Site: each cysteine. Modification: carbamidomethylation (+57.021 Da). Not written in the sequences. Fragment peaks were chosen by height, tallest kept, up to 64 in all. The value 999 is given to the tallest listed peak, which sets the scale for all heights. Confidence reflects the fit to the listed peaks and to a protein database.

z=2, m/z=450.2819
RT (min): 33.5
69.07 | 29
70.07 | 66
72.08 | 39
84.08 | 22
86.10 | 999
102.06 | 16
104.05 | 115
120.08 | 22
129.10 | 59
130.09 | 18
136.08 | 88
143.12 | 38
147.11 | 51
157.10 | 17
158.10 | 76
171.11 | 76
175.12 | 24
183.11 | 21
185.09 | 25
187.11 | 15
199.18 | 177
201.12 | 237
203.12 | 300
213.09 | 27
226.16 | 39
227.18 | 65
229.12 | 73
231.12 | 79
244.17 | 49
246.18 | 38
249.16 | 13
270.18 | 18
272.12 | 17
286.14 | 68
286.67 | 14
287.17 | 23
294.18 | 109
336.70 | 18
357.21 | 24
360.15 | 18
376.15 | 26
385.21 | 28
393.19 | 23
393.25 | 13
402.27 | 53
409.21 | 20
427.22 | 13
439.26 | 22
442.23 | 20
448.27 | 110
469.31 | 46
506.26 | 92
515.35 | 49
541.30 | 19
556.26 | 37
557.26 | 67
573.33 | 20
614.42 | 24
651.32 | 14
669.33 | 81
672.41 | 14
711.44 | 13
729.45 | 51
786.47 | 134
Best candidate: IGDVIGVVK (confident, 99%)
Monoisotopic mass: 898.5488 Da
Error: +0.5 ppm
Matched intensity: 43%
Backbone bonds with an ion: 7 of 8
From protein: Adenylosuccinate synthetase (PSYICH_LOCUS11060, A0A9P0CX26)
Protein positions: 281-289
Organism: Psylliodes chrysocephalus
Precursor neutral mass: 898.549 Da
Residues the ladder does not order: G6-V7
Assigned peaks:
69.07 | 29 (?)
70.07 | 66 (?)
72.08 | 39 (imm. V)
84.08 | 22 (imm. K-NH3)
86.10 | 999 (imm. L/I)
102.06 | 16 (?)
104.05 | 115 (?)
120.08 | 22 (?)
129.10 | 59 (y1-H2O)
130.09 | 18 (y1-NH3)
136.08 | 88 (?)
143.12 | 38 (a2)
147.11 | 51 (y1)
157.10 | 17 (?)
158.10 | 76 (?)
171.11 | 76 (b2)
175.12 | 24 (?)
183.11 | 21 (?)
185.09 | 25 (?)
187.11 | 15 (?)
199.18 | 177 (?)
201.12 | 237 (?)
203.12 | 300 (?)
213.09 | 27 (?)
226.16 | 39 (?)
227.18 | 65 (?)
229.12 | 73 (?)
231.12 | 79 (?)
244.17 | 49 (?)
246.18 | 38 (y2)
249.16 | 13 (?)
270.18 | 18 (int. VIG)
272.12 | 17 (int. GDV)
286.14 | 68 (b3)
286.67 | 14 (?)
287.17 | 23 (?)
294.18 | 109 (?)
336.70 | 18 (?)
357.21 | 24 (a4)
360.15 | 18 (?)
376.15 | 26 (?)
385.21 | 28 (b4)
393.19 | 23 (?)
393.25 | 13 (?)
402.27 | 53 (y4)
409.21 | 20 (?)
427.22 | 13 (?)
439.26 | 22 (?)
442.23 | 20 (?)
448.27 | 110 (?)
469.31 | 46 (?)
506.26 | 92 (?)
515.35 | 49 (y5)
541.30 | 19 (?)
556.26 | 37 (?)
557.26 | 67 (?)
573.33 | 20 (?)
614.42 | 24 (y6)
651.32 | 14 (?)
669.33 | 81 (?)
672.41 | 14 (?)
711.44 | 13 (y7-H2O)
729.45 | 51 (y7)
786.47 | 134 (y8)

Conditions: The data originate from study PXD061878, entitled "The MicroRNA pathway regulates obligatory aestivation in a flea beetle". The sample comes from Psylliodes chrysocephalus. Sample conditions: material: whole body, adult females (pool of 4). The digestion used trypsin. Mass spectrometer Q Exactive, fragmentation HCD.